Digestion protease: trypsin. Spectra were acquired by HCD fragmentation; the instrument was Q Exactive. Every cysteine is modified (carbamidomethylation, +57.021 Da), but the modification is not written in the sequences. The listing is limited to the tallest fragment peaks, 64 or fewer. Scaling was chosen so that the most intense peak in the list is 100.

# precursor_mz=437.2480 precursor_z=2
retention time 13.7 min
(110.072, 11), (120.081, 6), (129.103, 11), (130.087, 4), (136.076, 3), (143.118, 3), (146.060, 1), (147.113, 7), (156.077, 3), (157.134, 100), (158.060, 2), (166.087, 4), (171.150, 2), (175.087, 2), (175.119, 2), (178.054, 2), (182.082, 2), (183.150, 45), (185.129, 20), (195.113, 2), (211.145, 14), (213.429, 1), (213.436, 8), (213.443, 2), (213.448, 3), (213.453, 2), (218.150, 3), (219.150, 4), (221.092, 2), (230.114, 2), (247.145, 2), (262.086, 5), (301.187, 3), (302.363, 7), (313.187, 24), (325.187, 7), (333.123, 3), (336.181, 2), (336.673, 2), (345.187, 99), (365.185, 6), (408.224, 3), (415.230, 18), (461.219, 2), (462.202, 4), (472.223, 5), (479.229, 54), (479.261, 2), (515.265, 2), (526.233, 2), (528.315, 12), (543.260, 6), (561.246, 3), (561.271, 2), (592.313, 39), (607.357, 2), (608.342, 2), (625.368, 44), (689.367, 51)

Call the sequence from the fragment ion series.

A neutral mass of 872.481 Da follows from the precursor at m/z 437.2480 with charge 2+.

y series | from C-terminus | start H2O + H+ (19.018):
y1 147.113: +128.095 = K
y2 218.150: +71.037 = A
y3 365.185: +147.035 = M(+15.99)
y4 479.229: +114.044 = N
y5 592.313: +113.084 = L/I
y6 689.367: +97.054 = P
Delta (MH+ - last y): 184.12 = possibly A + L/I (order not shown)

Combined: [184.12 Da]PLNM(ox)AK. These steps give only the mass of each gap. L = Leu or Ile.

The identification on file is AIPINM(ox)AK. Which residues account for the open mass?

184.12 = AI (calculated 184.121)
Total: 872.479 Da calculated, 872.481 Da from the precursor.

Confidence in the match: 0.99
Assignments:
| m/z | ion |
|---|---|
| 147.113 | y1 |
| 218.150 | y2 |
| 365.185 | y3 |
| 479.229 | y4 |
| 592.313 | y5 |
| 689.367 | y6 |
| 345.187 | y6²⁺ |
| 185.129 | b2 |
| 129.103 | y1-H2O |
| 130.087 | y1-NH3 |
| 301.187 | y3-CH4SO |
| 415.230 | y4-CH4SO |
| 461.219 | y4-H2O |
| 462.202 | y4-NH3 |
| 528.315 | y5-CH4SO |
| 625.368 | y6-CH4SO |
| 313.187 | y6-CH4SO²⁺ |
| 336.673 | y6-NH3²⁺ |
| 157.134 | a2 |
| 183.150 | IP-CO internal |
| 211.145 | IP internal |
| 262.086 | NM(ox) internal |
| 325.187 | PIN internal |
| 333.123 | NM(ox)A internal |
| 472.223 | PINM(ox) internal |
| 543.260 | PINM(ox)A internal |